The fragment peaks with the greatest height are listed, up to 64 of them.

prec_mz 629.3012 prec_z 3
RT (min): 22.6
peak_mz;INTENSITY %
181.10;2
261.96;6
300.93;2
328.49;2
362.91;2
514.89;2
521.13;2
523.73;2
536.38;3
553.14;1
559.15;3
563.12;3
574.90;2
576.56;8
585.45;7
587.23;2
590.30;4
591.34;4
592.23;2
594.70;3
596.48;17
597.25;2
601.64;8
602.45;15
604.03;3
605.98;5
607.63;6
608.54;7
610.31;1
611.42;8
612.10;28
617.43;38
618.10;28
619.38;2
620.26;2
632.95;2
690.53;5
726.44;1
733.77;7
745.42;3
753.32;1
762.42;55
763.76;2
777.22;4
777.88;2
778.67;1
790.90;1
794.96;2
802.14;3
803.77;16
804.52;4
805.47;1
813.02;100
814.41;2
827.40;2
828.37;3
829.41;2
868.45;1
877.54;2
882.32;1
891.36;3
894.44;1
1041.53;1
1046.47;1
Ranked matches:
* NM[Oxidation]TGSDFAEITKTTPEK - 99%
Formula: C79H128N20O31S
Precursor mass error: +2.3 ppm
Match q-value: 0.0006
Source protein: Large ribosomal subunit protein uL2 (rplB, A0A2T5IPC1)
Organism: Trichococcus patagoniensis
Stretches of unproven order: N1-M2, G4-S5, F7-K17
Peak annotations: 632.95 (y11^2); 690.53 (y12^2); 762.42 (y14^2); 813.02 (y15^2); 261.96 (b2); 803.77 (y15-H2O^2)

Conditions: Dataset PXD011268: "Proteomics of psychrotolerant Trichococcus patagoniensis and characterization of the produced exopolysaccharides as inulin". The sample was prepared from Trichococcus patagoniensis. The digesting enzyme was trypsin. Instrument used: LTQ Orbitrap. Fragmentation used: CID. The fragment scans are low resolution (about ±0.5 m/z).